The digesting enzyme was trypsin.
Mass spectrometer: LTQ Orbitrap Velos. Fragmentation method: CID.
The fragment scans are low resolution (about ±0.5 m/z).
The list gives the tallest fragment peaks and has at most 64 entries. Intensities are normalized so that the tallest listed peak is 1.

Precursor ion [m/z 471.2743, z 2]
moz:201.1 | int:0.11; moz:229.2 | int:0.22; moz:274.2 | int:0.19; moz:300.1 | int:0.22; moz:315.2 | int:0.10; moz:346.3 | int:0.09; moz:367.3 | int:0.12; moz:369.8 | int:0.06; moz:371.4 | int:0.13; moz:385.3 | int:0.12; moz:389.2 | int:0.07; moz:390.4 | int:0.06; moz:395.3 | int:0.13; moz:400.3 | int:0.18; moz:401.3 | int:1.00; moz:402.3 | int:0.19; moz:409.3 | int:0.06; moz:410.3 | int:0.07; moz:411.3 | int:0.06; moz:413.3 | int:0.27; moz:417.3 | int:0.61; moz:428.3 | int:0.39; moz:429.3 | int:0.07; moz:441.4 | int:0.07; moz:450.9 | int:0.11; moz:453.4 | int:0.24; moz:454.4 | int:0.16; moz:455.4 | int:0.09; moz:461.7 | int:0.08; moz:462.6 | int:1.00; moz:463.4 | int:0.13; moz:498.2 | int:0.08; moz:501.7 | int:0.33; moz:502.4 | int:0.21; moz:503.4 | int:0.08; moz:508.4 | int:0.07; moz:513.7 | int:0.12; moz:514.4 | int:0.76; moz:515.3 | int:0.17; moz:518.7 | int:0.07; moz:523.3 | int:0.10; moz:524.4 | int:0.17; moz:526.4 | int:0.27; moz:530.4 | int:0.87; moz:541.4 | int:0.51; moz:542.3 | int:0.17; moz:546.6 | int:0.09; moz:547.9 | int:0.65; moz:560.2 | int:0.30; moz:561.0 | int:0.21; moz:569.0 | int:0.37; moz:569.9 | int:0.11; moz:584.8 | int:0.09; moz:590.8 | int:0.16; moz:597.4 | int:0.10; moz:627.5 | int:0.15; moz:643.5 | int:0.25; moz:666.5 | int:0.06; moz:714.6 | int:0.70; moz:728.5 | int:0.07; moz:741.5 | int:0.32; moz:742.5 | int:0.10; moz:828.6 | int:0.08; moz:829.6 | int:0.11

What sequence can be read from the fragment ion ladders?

The neutral mass calculated from the precursor m/z 471.2743 and charge 2+ is 940.534 Da.

The y ions, taken from the C-terminus, build up from water plus a proton (19.018):
y(n) 401.3: +382.3 = an unresolved gap
y(n) 514.4: +113.1 = L/I
y(n) 627.5: +113.1 = L/I
y(n) 741.5: +114.0 = N
y(n) 828.6: +87.1 = S
Spacing between the final y ion and MH+: 112.9 = L/I

b series, reading in from the N-terminus, initial value a proton (1.007):
b2 201.1: +200.1 = tentatively A + E, or L/I + S, or T + V, order unknown
b3 315.2: +114.1 = N
b4 428.3: +113.1 = L/I
b5 541.4: +113.1 = L/I
Mass difference, last b ion to MH+ minus H2O: 382.1 = an unresolved gap

Partial sequence: LSNLL<gap 382.3>. L = Leu or Ile.

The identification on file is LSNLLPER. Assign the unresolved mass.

- PER: calculated 382.196, observed 382.3
Whole peptide: calculated 940.534 Da, measured 940.534.

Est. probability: 99%
Peak annotations: 201.1 is b2 | 315.2 is b3 | 371.4 is y6++ | 400.3 is a4 | 401.3 is y3 | 402.3 is y3 iso1 | 410.3 is b4-H2O | 428.3 is b4 | 429.3 is b4 iso1 | 462.6 is precursor-H2O++ | 514.4 is y4 | 515.3 is y4 iso1 | 524.4 is b5-NH3 | 541.4 is b5 | 542.3 is b5 iso1 | 627.5 is y5 | 741.5 is y6 | 742.5 is y6 iso1 | 828.6 is y7